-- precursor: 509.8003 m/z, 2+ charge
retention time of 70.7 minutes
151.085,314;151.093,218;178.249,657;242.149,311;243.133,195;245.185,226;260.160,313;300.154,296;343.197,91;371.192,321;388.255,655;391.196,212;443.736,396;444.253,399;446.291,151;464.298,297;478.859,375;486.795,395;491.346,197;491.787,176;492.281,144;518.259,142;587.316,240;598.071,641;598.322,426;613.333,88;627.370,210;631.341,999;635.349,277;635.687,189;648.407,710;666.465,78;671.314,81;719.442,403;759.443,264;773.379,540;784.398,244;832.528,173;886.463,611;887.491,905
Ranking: {"GELAFIKQL": 0.99}
Modifications: none
Molecular formula: C48H79N11O13
Monoisotopic mass: 1017.5859 Da
Precursor mass error: +0.2 ppm
Backbone bonds with an ion: 7 of 8
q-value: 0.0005
Protein match: Microtubule-associated serine/threonine-protein kinase 4 (MAST4, O15021)
Location: 460-468
Taxon: Homo sapiens
Annotation: y2-H2O at 242.15 | y2-NH3 at 243.13 | y2 at 260.16 | b3 at 300.15 | a4 at 343.20 | b4 at 371.19 | y3 at 388.26 | b8 2+ at 444.25 | b5 at 518.26 | b6-H2O at 613.33 | b6 at 631.34 | y5 at 648.41 | y6 at 719.44 | b7 at 759.44 | y7 at 832.53 | b8 at 887.49
Likely interfering peptide: KFDPVGEIL/2 at m/z 509.28, with y2 at 245.19 | b3 at 391.20 | b5 at 587.32 | y6 at 627.37 | b7 at 773.38 | b8 at 886.46

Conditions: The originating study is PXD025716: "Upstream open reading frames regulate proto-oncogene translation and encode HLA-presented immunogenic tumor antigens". Derived from Homo sapiens. Sample details: material: CD34-enriched hematopoietic progenitor cells from mobilized blood; clinical group: benign (no hematological malignancy); extract: HLA class I peptides (W6/32 immunoaffinity); method: nano-LC-MS/MS, Orbitrap Fusion Lumos, CID, positive. The peptides under study were measured in the absence of a protease digestion step. Spectra were acquired by CID fragmentation.